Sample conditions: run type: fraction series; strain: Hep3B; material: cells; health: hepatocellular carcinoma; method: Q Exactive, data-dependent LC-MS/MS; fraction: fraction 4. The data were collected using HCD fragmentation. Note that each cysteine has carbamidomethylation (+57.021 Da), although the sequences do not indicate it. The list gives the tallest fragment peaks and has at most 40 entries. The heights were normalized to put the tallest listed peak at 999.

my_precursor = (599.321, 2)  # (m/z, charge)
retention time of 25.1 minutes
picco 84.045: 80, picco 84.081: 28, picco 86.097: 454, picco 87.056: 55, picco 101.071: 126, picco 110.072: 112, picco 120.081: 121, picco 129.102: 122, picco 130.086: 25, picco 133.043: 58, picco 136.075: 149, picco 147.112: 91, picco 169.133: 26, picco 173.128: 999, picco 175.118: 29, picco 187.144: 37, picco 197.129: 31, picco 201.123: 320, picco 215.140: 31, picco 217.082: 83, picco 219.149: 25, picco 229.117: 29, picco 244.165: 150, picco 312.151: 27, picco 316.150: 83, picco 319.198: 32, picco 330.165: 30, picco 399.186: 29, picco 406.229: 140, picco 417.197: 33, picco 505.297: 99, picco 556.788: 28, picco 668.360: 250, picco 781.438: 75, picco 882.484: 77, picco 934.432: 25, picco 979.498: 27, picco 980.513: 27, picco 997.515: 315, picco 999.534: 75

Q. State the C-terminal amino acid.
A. Lysine (K)

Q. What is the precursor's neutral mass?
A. 1196.627 Da, from (m/z − 1.00728) × 2.

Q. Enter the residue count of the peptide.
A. Residues: 11.

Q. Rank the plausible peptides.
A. SLDTLYVSTAK
Match probability: 99%

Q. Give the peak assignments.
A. 84.081 is immonium K-NH3, 86.097 is immonium L/I, 129.102 is y1-H2O, 130.086 is y1-NH3, 136.075 is immonium Y, 147.112 is y1, 173.128 is a2, 187.144 is int. TL-CO, 197.129 is int. TL-H2O, 201.123 is b2, 215.140 is int. TL, 217.082 is int. DT, 229.117 is int. LD, 316.150 is b3, 319.198 is y3, 330.165 is int. LDT, 399.186 is b4-H2O, 406.229 is y4, 417.197 is b4, 505.297 is y5, 668.360 is y6, 781.438 is y7, 882.484 is y8, 979.498 is y9-H2O, 997.515 is y9

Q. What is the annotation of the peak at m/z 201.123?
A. You are looking at b2 at m/z 201.123, which corresponds to the first 2 residues (SL), charge 1+.